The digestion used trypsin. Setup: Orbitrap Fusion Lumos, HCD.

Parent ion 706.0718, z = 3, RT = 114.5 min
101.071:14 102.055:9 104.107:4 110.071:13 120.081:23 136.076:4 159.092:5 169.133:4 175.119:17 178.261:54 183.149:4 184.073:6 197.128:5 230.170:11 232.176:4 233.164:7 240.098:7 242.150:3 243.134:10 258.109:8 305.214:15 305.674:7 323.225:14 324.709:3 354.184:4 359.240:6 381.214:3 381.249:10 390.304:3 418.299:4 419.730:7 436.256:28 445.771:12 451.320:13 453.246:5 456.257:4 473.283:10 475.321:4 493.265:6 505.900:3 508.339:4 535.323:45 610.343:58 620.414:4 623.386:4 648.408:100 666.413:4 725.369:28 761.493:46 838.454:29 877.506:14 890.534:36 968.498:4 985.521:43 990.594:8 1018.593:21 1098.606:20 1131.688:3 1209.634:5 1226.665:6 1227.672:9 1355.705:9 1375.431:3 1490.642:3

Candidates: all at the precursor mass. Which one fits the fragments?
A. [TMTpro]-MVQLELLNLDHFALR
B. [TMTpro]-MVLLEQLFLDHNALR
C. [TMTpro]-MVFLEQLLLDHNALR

The answer is [TMTpro]-MVLLEQLFLDHNALR, option B. How many b and y ions match? 9 for A, 20 for B and 10 for C.

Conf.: 0.99
Annotation:
| m/z | ion |
|---|---|
| 101.07 | immonium Q |
| 102.06 | immonium E |
| 110.07 | immonium H |
| 120.08 | immonium F |
| 175.12 | y1 |
| 240.10 | internal EQ-H2O |
| 242.15 | internal QL |
| 243.13 | internal LE |
| 258.11 | internal EQ |
| 305.21 | tag ion |
| 305.67 | y5^2 |
| 354.18 | y6-H2O^2 |
| 359.24 | y3 |
| 419.73 | y7^2 |
| 436.26 | b1 |
| 456.26 | y4-NH3 |
| 473.28 | y4 |
| 493.27 | y8^2 |
| 535.32 | b2 |
| 610.34 | y5 |
| 620.41 | a3 |
| 648.41 | b3 |
| 725.37 | y6 |
| 761.49 | b4 |
| 838.45 | y7 |
| 890.53 | b5 |
| 968.50 | y8-NH3 |
| 985.52 | y8 |
| 990.59 | a6 |
| 1018.59 | b6 |
| 1098.61 | y9 |
| 1131.69 | b7 |
| 1209.63 | y10-NH3 |
| 1226.67 | y10 |
| 1227.67 | y10+i |
| 1355.71 | y11 |